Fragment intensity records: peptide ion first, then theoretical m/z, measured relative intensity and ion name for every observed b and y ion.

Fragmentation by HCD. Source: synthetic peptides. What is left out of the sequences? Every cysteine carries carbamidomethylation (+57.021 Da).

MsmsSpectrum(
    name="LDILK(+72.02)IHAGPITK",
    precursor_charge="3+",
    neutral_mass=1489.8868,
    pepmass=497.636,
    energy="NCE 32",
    mz=[147.113, 229.118, 229.652, 248.160, 328.205, 342.202, 361.245, 362.211, 418.753, 455.286, 458.297, 488.795, 515.319, 518.811, 565.832, 575.353, 586.356, 631.895, 655.403, 672.898, 689.409, 723.415, 836.499, 905.545, 1033.604, 1036.615, 1130.657, 1149.699],
    intensity=[46, 100, 1, 41, 1, 18, 1, 11, 8, 4, 11, 1, 26, 43, 1, 68, 31, 54, 4, 1, 45, 53, 43, 1, 1, 21, 3, 7],
    label=["y1", "b2", "y4 2+", "y2", "b5 2+", "b3", "y3", "y7 2+", "y8 2+", "b4", "y4", "b8 2+", "y5", "y9 2+", "b10 2+", "y10 2+", "y6", "y11 2+", "b5", "b12 2+", "y12 2+", "y7", "y8", "b7", "b9", "y9", "b10", "y10"]
)

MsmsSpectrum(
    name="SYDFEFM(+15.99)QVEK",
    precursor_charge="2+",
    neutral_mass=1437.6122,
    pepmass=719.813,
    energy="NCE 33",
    mz=[147.113, 251.103, 276.155, 366.130, 375.224, 503.282, 642.241, 650.318, 797.386, 926.429, 1073.497, 1188.524],
    intensity=[36, 76, 16, 100, 15, 24, 4, 28, 73, 54, 35, 62],
    label=["y1", "b2", "y2", "b3", "y3", "y4", "b5", "y5", "y6", "y7", "y8", "y9"]
)

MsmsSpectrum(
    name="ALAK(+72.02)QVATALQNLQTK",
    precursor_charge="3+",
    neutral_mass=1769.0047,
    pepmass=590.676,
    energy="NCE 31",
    mz=[147.113, 185.128, 248.160, 256.166, 292.674, 302.177, 342.208, 366.206, 376.219, 377.727, 422.748, 428.250, 456.282, 463.769, 489.303, 584.340, 603.346, 641.362, 683.409, 731.405, 754.446, 793.449, 812.457, 844.489, 855.493, 915.526, 926.531, 1016.573, 1039.615, 1087.611],
    intensity=[48, 80, 40, 13, 6, 10, 14, 29, 49, 3, 13, 37, 35, 13, 23, 76, 95, 13, 48, 100, 57, 3, 15, 80, 27, 23, 27, 44, 4, 17],
    label=["y1", "b2", "y2", "b3", "b5 2+", "y5 2+", "b6 2+", "y6 2+", "y3", "b7 2+", "y7 2+", "b8 2+", "b4", "b9 2+", "y4", "b5", "y5", "b12 2+", "b6", "y6", "b7", "y14 2+", "b15 2+", "y7", "b8", "y8", "b9", "y9", "b10", "y10"]
)

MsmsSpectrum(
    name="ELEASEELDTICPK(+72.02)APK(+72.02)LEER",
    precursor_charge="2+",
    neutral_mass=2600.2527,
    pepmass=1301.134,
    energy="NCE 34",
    mz=[175.119, 243.134, 304.162, 372.177, 433.204, 443.214, 530.246, 546.288, 659.288, 788.331, 843.457, 901.415, 914.494, 1114.610, 1117.490, 1211.663],
    intensity=[14, 11, 15, 8, 9, 5, 8, 5, 6, 8, 74, 8, 24, 4, 4, 100],
    label=["y1", "b2", "y2", "b3", "y3", "b4", "b5", "y4", "b6", "b7", "y6", "b8", "y7", "y8", "b10", "y9"]
)

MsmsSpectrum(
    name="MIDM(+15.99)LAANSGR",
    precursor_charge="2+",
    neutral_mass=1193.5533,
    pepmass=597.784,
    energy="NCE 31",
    mz=[175.119, 232.140, 245.132, 319.172, 360.159, 418.208, 433.215, 475.722, 504.252, 507.194, 532.264, 575.290, 620.278, 688.374, 691.315, 762.352, 835.409, 950.436, 1063.520],
    intensity=[27, 7, 28, 11, 40, 4, 23, 1, 68, 19, 9, 100, 1, 59, 3, 2, 23, 71, 8],
    label=["y1", "y2", "b2", "y3", "b3", "y8 2+", "y4", "y9 2+", "y5", "b4", "y10 2+", "y6", "b5", "y7", "b6", "b7", "y8", "y9", "y10"]
)

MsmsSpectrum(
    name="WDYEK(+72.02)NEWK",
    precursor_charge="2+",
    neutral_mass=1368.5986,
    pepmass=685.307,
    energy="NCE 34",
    mz=[147.113, 302.114, 333.192, 388.701, 462.235, 465.177, 534.753, 576.278, 594.219, 776.394, 905.436, 1037.421, 1068.500, 1183.527, 1223.500],
    intensity=[35, 52, 65, 2, 16, 7, 3, 50, 6, 85, 69, 4, 100, 92, 7],
    label=["y1", "b2", "y2", "y5 2+", "y3", "b3", "y7 2+", "y4", "b4", "y5", "y6", "b7", "y7", "y8", "b8"]
)

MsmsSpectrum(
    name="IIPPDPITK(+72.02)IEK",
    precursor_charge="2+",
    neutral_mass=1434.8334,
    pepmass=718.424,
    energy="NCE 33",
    mz=[147.113, 227.175, 276.155, 389.239, 450.774, 508.287, 556.814, 605.340, 690.403, 900.540, 1015.567, 1112.620, 1209.672],
    intensity=[8, 6, 4, 2, 6, 8, 10, 100, 4, 24, 4, 14, 11],
    label=["y1", "b2", "y2", "y3", "y7 2+", "y8 2+", "y9 2+", "y10 2+", "y5", "y7", "y8", "y9", "y10"]
)

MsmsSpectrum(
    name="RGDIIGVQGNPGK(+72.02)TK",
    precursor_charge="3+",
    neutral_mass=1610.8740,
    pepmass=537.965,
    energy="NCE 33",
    mz=[147.113, 214.130, 248.160, 278.166, 301.679, 306.677, 329.157, 356.211, 358.701, 442.241, 448.277, 448.751, 451.241, 505.298, 505.773, 555.325, 602.351, 612.346, 711.415, 716.394, 773.415, 839.473, 896.495, 901.474, 1000.542, 1010.538, 1057.564, 1164.612],
    intensity=[6, 1, 7, 3, 21, 5, 13, 2, 1, 33, 6, 4, 1, 12, 1, 20, 72, 100, 41, 8, 33, 7, 8, 10, 1, 6, 2, 1],
    label=["y1", "b2", "y2", "b5 2+", "y5 2+", "b6 2+", "b3", "b7 2+", "y6 2+", "b4", "y3", "b9 2+", "y8 2+", "y4", "b10 2+", "b5", "y5", "b6", "b7", "y6", "y7", "b8", "b9", "y8", "y9", "b10", "y10", "b12"]
)

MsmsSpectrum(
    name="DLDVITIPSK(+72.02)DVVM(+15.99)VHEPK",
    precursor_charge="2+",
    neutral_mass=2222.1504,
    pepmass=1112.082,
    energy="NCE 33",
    mz=[147.113, 229.118, 244.166, 344.145, 443.214, 510.267, 556.298, 609.336, 657.345, 727.371, 756.371, 1069.535, 1453.736],
    intensity=[3, 25, 11, 100, 60, 10, 8, 8, 13, 5, 7, 4, 36],
    label=["y1", "b2", "y2", "b3", "b4", "y4", "b5", "y5", "b6", "y12 2+", "y6", "y9", "y12"]
)

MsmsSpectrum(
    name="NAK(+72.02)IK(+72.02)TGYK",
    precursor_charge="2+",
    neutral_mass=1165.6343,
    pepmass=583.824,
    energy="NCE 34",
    mz=[147.113, 186.087, 310.176, 334.684, 350.205, 367.198, 386.203, 391.226, 468.245, 491.284, 499.287, 526.803, 668.361, 699.404, 781.445, 981.562, 1052.599],
    intensity=[12, 14, 7, 1, 1, 20, 54, 1, 46, 12, 3, 2, 72, 1, 100, 54, 7],
    label=["y1", "b2", "y2", "y5 2+", "b5 2+", "y3", "b3", "y6 2+", "y4", "y7 2+", "b4", "y8 2+", "y5", "b5", "y6", "y7", "y8"]
)